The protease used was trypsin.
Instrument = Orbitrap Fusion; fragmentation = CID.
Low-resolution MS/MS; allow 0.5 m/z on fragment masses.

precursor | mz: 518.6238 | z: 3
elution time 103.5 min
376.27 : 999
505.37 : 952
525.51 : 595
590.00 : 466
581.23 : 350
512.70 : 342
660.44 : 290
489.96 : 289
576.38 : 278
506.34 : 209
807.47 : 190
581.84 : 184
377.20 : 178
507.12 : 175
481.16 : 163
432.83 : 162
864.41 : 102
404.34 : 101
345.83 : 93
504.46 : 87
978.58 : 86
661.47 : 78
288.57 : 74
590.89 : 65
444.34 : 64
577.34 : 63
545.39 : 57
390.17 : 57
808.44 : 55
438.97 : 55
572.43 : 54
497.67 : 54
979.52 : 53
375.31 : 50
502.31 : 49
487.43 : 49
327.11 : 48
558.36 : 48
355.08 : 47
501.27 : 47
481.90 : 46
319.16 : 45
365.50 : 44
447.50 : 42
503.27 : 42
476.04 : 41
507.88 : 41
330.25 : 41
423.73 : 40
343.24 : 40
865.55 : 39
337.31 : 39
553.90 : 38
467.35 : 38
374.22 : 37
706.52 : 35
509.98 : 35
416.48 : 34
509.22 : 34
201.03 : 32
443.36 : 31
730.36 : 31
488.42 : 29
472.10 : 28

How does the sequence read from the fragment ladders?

The precursor's neutral mass is 1552.850 Da, given m/z 518.6238 and charge 3+.

y series, read from the C-terminus, starting from water plus a proton (19.018):
y1 376.27: +357.25 = K(+229.16)
y2 505.37: +129.10 = E
y3 576.38: +71.01 = A
Beyond the last y ion, up to the whole peptide (MH+): 977.48 = an unread stretch

Reading the b ions from the N-terminus, with a proton (1.007) as the start:
b1 343.24: +342.23 = L/I with the terminal +229.16
b2 444.34: +101.10 = T
b3 545.39: +101.05 = T
b4 660.44: +115.05 = D
b5 807.47: +147.03 = F
b6 864.41: +56.94 = G
b7 978.58: +114.17 = N
Step from the last b ion to MH+ less water: 557.27 = an unread stretch

The matching peptide is [+229.1629]-LTTDFGNAEK[+229.1629]; 1552.850 Da is its calculated mass. These steps cannot tell L from I.

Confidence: confident
What each peak is:
ion	m/z
y1	376.27
y2	505.37
y3	576.38
y4++	345.83
y5++	374.22
b1	343.24
b2	444.34
b3	545.39
b4	660.44
b5	807.47
b5++	404.34
b6	864.41
b6++	432.83
b7	978.58
b7++	489.96
b8++	525.51
b9++	590.00
y2-H2O	487.43
y3-H2O	558.36
precursor-H2O+++	512.70
y1 isotope	377.20
y2 isotope	506.34
y3 isotope	577.34
b4 isotope	661.47
b5 isotope	808.44
b6 isotope	865.55
b7 isotope	979.52